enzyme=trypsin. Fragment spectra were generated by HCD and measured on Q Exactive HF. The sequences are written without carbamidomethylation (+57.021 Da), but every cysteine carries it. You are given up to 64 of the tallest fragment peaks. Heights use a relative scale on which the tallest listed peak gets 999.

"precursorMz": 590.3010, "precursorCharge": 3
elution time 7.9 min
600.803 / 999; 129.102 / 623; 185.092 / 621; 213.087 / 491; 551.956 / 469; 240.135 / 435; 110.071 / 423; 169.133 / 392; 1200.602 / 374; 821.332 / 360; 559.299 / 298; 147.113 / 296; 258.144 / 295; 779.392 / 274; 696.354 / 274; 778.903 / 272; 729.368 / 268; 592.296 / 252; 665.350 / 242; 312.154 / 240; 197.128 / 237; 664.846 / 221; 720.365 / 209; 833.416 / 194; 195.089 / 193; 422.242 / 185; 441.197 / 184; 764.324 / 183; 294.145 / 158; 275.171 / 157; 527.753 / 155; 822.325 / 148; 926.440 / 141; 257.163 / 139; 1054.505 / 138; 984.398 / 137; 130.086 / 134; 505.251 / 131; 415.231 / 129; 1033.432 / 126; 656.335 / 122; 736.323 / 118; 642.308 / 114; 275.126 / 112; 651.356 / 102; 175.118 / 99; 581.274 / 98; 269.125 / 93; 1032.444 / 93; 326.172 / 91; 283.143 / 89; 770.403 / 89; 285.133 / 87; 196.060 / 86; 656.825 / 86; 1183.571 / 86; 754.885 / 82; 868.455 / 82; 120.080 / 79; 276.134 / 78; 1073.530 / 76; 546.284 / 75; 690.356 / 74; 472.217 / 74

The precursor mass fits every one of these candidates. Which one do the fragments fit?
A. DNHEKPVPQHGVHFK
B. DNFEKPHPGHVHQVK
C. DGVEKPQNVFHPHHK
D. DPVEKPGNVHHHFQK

D, peptide DPVEKPGNVHHHFQK.

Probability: 99%
Fragment assignments:
Imm-H 110.071
Imm-F 120.080
y1-H2O 129.102
y1-NH3 130.086
y1 147.113
int PV-CO 169.133
a2 185.092
int PV 197.128
b2 213.087
y2-NH3 258.144
int PGN 269.125
int HH 275.126
y2 275.171
int FQ 276.134
int HF 285.133
b3-H2O 294.145
b3 312.154
int PVE 326.172
y3 422.242
b4 441.197
int PGNVH 505.251
y14^3+ 551.956
y4 559.299
y10-NH3^2+ 592.296
y10^2+ 600.803
int PGNVHH 642.308
y11-NH3^2+ 656.335
y11^2+ 664.846
y11^2+ iso1 665.350
y5 696.354
y12-H2O^2+ 720.365
y12^2+ 729.368
y13-NH3^2+ 770.403
y13^2+ 778.903
y6 833.416
b10 1073.530
y10-NH3 1183.571
y10 1200.602